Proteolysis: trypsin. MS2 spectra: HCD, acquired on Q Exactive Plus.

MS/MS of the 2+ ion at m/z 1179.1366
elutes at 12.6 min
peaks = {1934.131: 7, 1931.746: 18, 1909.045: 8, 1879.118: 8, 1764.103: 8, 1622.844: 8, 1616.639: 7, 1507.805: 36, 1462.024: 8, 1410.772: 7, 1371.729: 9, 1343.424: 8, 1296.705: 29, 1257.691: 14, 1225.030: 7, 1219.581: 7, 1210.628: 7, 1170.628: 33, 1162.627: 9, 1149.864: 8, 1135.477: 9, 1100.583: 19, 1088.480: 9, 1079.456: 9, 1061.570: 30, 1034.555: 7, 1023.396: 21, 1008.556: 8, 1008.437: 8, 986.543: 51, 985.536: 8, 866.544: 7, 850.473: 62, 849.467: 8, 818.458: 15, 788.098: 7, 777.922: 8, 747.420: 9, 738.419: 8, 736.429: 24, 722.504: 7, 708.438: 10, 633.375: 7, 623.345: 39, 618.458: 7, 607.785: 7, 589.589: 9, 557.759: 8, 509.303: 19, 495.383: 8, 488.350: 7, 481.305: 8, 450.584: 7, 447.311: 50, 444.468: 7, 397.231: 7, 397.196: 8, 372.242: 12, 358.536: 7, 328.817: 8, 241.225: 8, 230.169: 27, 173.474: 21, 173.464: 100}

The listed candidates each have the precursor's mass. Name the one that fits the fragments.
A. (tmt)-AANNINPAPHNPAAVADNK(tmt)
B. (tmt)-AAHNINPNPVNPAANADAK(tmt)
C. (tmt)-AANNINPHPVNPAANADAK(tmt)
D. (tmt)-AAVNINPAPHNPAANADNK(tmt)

It's B: (tmt)-AAHNINPNPVNPAANADAK(tmt). How many b and y ions does each candidate match? 1 for A, 16 for B, 11 for C and 1 for D.

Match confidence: 99%
Ions assigned: 447.311 [y2]; 633.375 [y4]; 747.420 [y5]; 818.458 [y6]; 986.543 [y8]; 1100.583 [y9]; 1296.705 [y11]; 1507.805 [y13]; 372.242 [b2]; 509.303 [b3]; 623.345 [b4]; 736.429 [b5]; 850.473 [b6]; 1061.570 [b8]; 1257.691 [b10]; 1371.729 [b11]; 481.305 [a3]; 708.438 [a5]; 1170.628 [precursor-17(2+)]; 230.169 [whole tag]